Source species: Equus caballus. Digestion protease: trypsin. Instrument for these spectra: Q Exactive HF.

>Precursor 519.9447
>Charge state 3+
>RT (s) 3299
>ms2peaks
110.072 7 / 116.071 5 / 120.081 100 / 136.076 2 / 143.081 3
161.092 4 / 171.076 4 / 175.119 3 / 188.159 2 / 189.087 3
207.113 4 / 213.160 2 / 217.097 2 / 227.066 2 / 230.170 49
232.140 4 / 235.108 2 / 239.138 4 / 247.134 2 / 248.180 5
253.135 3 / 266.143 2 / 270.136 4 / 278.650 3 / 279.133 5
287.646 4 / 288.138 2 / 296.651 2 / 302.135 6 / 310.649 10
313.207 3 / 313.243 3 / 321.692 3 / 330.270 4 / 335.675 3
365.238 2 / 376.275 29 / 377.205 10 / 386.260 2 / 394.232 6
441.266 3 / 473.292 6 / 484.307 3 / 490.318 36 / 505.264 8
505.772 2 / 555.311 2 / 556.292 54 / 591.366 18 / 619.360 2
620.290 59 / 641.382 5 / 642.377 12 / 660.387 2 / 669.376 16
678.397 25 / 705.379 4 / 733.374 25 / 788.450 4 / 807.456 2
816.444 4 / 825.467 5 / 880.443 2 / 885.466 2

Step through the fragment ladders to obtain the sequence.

Taking the precursor at m/z 519.9447 with its charge of 3+, we get a neutral mass of 1556.812 Da.

For the y series, read from the C-terminus and start from water plus a proton (19.018):
y1 376.275: +357.257 = K(+229.16)
y2 490.318: +114.043 = N
y3 591.366: +101.048 = T
y4 678.397: +87.031 = S
y5 825.467: +147.070 = F
The whole peptide (MH+) lies 732.35 above the last y ion, matching a gap that this step does not resolve

b ladder as read from the N-terminus, with a proton (1.007) as the base:
b1 377.205: +376.198 = M(+15.99) with the terminal +229.16
b2 505.264: +128.059 = Q
b3 620.290: +115.026 = D
b4 733.374: +113.084 = L/I
b5 880.443: +147.069 = F

The peptide assignment is (+229.16)-M(+15.99)QDLFSTNK(+229.16), for which the calculated mass is 1556.827 Da. The mass differences alone cannot distinguish L from I.

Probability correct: 0.99
Peak annotations: y1+ at 376.275, y2+ at 490.318, y3+ at 591.366, y4+ at 678.397, y5+ at 825.467, b1+ at 377.205, b2+ at 505.264, b3+ at 620.290, b4+ at 733.374, b5+ at 880.443, y2-NH3+ at 473.292, y4-H2O+ at 660.387, y5-H2O+ at 807.456, b2-CH4SO+ at 441.266, b3-CH4SO+ at 556.292, b4-CH4SO+ at 669.376, b5-CH4SO+ at 816.444, a4+ at 705.379, ST-CO internal at 161.092, ST-H2O internal at 171.076, ST internal at 189.087, FS-CO internal at 207.113, FS-H2O internal at 217.097, FS internal at 235.108, F immonium at 120.081, intact tag at 230.170